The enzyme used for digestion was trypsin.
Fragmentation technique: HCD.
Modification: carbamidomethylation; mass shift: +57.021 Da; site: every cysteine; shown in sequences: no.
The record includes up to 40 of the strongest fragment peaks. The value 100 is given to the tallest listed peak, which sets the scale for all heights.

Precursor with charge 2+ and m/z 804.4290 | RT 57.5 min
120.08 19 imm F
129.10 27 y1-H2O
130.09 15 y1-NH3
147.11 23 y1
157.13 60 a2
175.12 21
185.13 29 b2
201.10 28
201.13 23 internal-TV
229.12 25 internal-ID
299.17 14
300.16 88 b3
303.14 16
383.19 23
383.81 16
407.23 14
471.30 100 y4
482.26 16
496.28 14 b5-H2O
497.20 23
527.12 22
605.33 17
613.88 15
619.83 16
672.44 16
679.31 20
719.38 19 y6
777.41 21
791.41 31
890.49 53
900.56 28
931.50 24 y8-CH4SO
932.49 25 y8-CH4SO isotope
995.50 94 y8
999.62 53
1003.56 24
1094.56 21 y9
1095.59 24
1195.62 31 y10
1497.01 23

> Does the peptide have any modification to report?
Yes, the peptide carries oxidation on M10.

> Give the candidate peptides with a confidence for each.
AIDLTVFETM[Oxidation]PNLK
Estimated confidence: 99%

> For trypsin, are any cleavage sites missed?
None.